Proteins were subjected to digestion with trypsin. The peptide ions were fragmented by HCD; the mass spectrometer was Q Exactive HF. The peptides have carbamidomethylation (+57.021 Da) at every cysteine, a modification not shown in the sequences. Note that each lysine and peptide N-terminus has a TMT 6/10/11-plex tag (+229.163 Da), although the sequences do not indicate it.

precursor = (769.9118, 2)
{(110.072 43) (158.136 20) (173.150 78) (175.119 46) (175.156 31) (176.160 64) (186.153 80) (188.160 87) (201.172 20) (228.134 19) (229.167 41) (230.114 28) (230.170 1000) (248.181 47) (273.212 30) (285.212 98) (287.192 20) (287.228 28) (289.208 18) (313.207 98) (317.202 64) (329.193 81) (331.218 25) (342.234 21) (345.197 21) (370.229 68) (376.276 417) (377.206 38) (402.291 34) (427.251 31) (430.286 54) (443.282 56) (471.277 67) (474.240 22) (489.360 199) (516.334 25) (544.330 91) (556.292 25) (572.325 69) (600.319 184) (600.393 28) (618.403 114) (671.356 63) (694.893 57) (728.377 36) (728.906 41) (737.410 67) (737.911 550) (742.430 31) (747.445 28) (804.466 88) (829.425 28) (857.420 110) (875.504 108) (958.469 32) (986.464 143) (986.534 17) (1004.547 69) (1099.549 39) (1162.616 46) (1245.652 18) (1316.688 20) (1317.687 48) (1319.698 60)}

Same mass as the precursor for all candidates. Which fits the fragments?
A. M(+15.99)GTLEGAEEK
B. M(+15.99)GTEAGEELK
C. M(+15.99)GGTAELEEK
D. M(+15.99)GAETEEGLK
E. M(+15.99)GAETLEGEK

Option B. Matching the b and y ions to the spectrum gives 4 for A, 9 for B, 4 for C, 5 for D and 4 for E.

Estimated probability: 0.99
Explained peaks: 376.276 is y1, 489.360 is y2, 618.403 is y3, 747.445 is y4, 804.466 is y5, 875.504 is y6, 1004.547 is y7, 1162.616 is y9, 377.206 is b1, 600.393 is y3-H2O, 986.534 is y7-H2O, 370.229 is b2-CH4SO, 471.277 is b3-CH4SO, 600.319 is b4-CH4SO, 671.356 is b5-CH4SO, 728.377 is b6-CH4SO, 857.420 is b7-CH4SO, 986.464 is b8-CH4SO, 1099.549 is b9-CH4SO, 737.911 is prec-CH4SO²⁺, 230.170 is intact tag